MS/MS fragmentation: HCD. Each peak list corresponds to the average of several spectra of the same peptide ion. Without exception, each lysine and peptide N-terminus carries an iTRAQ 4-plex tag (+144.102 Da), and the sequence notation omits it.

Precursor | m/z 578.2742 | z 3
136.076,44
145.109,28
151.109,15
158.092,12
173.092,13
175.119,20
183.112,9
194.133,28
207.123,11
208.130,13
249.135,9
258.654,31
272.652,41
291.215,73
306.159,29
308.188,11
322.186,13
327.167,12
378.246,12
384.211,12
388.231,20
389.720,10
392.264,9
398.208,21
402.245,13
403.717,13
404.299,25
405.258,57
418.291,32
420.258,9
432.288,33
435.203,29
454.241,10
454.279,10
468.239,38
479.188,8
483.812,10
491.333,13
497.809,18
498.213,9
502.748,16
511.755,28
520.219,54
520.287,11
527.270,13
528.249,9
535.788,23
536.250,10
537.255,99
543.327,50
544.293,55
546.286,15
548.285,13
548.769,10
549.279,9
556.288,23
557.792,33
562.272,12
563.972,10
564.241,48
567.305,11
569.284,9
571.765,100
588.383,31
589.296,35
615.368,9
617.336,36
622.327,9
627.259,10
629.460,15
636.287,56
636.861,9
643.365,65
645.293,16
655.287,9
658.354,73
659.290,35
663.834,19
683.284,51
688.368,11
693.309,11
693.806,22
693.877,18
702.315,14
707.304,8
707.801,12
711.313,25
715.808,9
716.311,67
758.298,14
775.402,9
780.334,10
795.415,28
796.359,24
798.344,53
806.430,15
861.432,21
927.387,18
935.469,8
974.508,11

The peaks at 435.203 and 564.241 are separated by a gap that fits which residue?
For a gap of 129.038, the match is glutamate (E), with residue mass 129.043.

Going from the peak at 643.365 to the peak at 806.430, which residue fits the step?
Taking the difference yields 163.065, in agreement with tyrosine (Y), residue mass 163.063.

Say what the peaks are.
m/z 136.076: imm(Y)
m/z 145.109: whole tag
m/z 151.109: b(1)++
m/z 158.092: y(1)-NH3
m/z 175.119: y(1)
m/z 208.130: b(2)++
m/z 272.652: b(3)++
m/z 306.159: y(2)
m/z 322.186: b(4)++
m/z 403.717: b(5)++
m/z 435.203: y(3)
m/z 468.239: b(6)++
m/z 502.748: b(7)-H2O++
m/z 511.755: b(7)++
m/z 527.270: b(3)-NH3
m/z 544.293: b(3)
m/z 564.241: y(4)
m/z 615.368: a(4)
m/z 643.365: b(4)
m/z 693.309: y(5)-H2O
m/z 707.801: y(11)-H2O++
m/z 711.313: y(5)
m/z 780.334: y(6)-H2O
m/z 798.344: y(6)
m/z 806.430: b(5)
m/z 927.387: y(7)
m/z 935.469: b(6)

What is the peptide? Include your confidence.
RNEVYESFEEMR, 0.99

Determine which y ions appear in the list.
y1, y2, y3, y4, y5, y6 and y7.